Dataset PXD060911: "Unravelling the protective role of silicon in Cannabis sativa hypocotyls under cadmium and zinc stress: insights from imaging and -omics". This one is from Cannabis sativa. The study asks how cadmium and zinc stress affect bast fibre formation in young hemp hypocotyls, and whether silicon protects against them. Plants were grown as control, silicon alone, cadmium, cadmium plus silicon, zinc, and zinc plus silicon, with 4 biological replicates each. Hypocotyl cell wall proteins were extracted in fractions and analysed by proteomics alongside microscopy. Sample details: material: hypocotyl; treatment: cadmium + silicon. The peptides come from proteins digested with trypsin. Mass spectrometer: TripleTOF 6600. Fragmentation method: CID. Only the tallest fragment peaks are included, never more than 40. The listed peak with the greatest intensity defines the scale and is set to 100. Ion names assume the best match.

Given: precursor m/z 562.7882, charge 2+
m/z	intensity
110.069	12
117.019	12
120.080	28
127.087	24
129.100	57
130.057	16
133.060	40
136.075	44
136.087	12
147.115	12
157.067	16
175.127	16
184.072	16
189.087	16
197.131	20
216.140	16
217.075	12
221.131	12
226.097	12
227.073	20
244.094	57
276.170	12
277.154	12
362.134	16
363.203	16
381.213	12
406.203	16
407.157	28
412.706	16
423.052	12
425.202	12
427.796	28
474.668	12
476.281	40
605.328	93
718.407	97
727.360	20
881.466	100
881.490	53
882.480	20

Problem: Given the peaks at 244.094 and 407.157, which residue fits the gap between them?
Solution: The interval measures 163.063 and matches tyrosine (Y), residue mass 163.063.

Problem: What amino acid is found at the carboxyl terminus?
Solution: Arginine, symbol R.

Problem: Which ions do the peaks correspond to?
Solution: y7 881.466, y6 718.407, y5 605.328, b2 244.094, imm(Y) 136.075, y4 476.281, b3 407.157, internal-ST 189.087, y3 363.203, y2 276.170, internal-YL 277.154

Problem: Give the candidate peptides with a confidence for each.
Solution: DQYLEISTR (confident)

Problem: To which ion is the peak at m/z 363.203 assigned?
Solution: The ion observed at m/z 363.203 is y3. It represents the last 3 residues (STR), charge 1+.